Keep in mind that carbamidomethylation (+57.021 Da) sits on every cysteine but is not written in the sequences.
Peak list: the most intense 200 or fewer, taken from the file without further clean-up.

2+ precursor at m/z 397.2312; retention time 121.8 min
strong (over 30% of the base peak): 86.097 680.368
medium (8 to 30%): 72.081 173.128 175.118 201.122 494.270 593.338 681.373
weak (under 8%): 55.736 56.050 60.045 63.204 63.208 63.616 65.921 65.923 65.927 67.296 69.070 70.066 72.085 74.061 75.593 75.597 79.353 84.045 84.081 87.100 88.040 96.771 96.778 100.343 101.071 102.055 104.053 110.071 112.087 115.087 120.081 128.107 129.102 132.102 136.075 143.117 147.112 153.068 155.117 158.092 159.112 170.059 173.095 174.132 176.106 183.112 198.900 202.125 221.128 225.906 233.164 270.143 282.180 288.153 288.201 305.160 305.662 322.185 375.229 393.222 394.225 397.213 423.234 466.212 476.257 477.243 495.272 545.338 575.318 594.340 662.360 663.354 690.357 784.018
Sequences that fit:
1. ISVTAFR (prob. 99%)
Modifications: none | Calculated mass: 792.4494 Da | Mass error: -1.9 ppm | Share of listed intensity explained: 81% | Bond coverage: 6 of 6 | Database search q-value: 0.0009
Annotated peaks: 175.118: y1 +R; 322.185: y2 +F; 393.222: y3 +A; 494.270: y4 +T; 593.338: y5 +V; 680.368: y6 +S; 201.122: b2 +IS; 158.092: y1-NH3; 305.160: y2-NH3; 476.257: y4-H2O; 477.243: y4-NH3; 662.360: y6-H2O; 183.112: b2-H2O; 282.180: b3-H2O; 173.128: a2; 270.143: internal-SVT-H2O; 288.153: internal-SVT; 60.045: S immonium; 72.081: V immonium; 74.061: T immonium; 86.097: L/I immonium; 112.087: R-NH3 immonium; 120.081: F immonium; 87.100: L/I immonium isotope; 174.132: a2 isotope; 202.125: b2 isotope; 394.225: y3 isotope; 495.272: y4 isotope; 594.340: y5 isotope; 681.373: y6 isotope

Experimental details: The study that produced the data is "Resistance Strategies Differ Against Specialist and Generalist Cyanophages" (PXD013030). The sample: organism: Synechococcus; treatment: cyanophage infection. Digestion of the proteins employed trypsin. Fragmentation by HCD; spectra measured on Q Exactive.